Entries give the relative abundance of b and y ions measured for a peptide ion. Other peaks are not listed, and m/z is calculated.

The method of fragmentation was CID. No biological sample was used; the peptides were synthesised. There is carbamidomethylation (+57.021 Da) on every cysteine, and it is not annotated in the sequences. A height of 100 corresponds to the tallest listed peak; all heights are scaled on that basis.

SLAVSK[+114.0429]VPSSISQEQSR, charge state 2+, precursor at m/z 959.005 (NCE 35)
371.229=2 = b4
390.210=1 = y3
458.261=1 = b5
519.252=3 = y4
647.311=2 = y5
700.399=6 = b6
730.379=2 = y12++
734.343=12 = y6
773.895=7 = y13++
799.467=30 = b7
823.429=4 = y14++
847.427=3 = y7
858.947=4 = y15++
934.459=3 = y8
983.552=1 = b9
1021.491=2 = y9
1070.584=1 = b10
1118.544=100 = y10
1183.668=6 = b11
1217.612=19 = y11
1398.759=1 = b13
1459.750=2 = y12
1527.801=1 = b14
1546.782=5 = y13

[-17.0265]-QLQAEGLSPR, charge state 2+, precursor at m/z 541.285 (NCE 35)
175.119=2 = y1
225.123=2 = b2
272.172=24 = y2
329.680=2 = y6++
353.182=21 = b3
359.204=100 = y3
424.219=20 = b4
429.227=5 = y8++
472.288=5 = y4
485.769=2 = y9++
529.309=53 = y5
553.262=19 = b5
610.283=21 = b6
658.352=12 = y6
723.367=83 = b7
729.389=8 = y7
810.399=28 = b8

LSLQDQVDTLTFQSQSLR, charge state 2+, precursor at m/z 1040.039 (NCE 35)
375.235=7 = y3
442.266=4 = b4
503.294=7 = y4
540.296=2 = y9++
557.293=6 = b5
590.326=40 = y5
590.820=9 = y10++
685.352=5 = b6
697.867=1 = y12++
718.384=44 = y6
784.420=14 = b7
819.410=2 = y14++
865.453=55 = y7
883.439=12 = y15++
899.447=17 = b8
939.981=16 = y16++
966.500=100 = y8
983.497=13 = y17++
1000.495=16 = b9
1079.584=26 = y9
1113.579=18 = b10
1180.632=30 = y10
1214.626=9 = b11
1295.659=69 = y11
1361.695=9 = b12
1394.727=23 = y12
1489.753=14 = b13
1522.786=13 = y13
1576.785=2 = b14
1637.813=13 = y14
1704.844=4 = b15
1791.876=1 = b16
1904.960=3 = b17

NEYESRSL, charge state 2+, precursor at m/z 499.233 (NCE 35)
219.134=9 = y2
244.093=36 = b2
375.235=5 = y3
377.690=3 = y6++
390.170=5 = b6++
407.156=27 = b3
433.686=13 = b7++
442.211=4 = y7++
462.267=24 = y4
536.199=9 = b4
591.310=42 = y5
623.231=3 = b5
754.373=100 = y6
779.332=15 = b6
866.364=3 = b7

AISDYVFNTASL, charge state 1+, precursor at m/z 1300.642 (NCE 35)
505.262=2 = y5
550.251=4 = b5
649.319=14 = b6
652.330=23 = y6
751.398=9 = y7
796.388=29 = b7
910.430=22 = b8
914.462=7 = y8
1011.478=62 = b9
1029.489=8 = y9
1082.515=100 = b10
1116.521=15 = y10
1169.547=70 = b11
1229.605=2 = y11